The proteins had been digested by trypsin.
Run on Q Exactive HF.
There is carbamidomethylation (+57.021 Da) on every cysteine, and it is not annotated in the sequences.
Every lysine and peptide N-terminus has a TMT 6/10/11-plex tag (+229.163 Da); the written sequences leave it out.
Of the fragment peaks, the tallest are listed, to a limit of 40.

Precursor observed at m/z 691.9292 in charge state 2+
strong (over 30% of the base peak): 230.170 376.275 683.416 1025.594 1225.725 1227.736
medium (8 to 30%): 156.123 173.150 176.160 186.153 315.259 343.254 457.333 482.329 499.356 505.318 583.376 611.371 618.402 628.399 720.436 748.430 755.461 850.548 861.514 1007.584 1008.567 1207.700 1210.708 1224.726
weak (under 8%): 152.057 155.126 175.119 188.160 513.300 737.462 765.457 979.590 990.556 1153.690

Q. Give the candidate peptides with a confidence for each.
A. IREHLEK - 0.99

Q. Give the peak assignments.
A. 376.275: y1 | 505.318: y2 | 618.402: y3 | 755.461: y4 | 343.254: b1 | 499.356: b2 | 628.399: b3 | 765.457: b4 | 1007.584: b6 | 482.329: b2-17 | 611.371: b3-17 | 748.430: b4-17 | 861.514: b5-17 | 990.556: b6-17 | 315.259: a1 | 737.462: a4 | 979.590: a6 | 683.416: parent-17^2 | 230.170: whole tag

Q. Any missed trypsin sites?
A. Yes, 1; the enzyme did not cut after R2.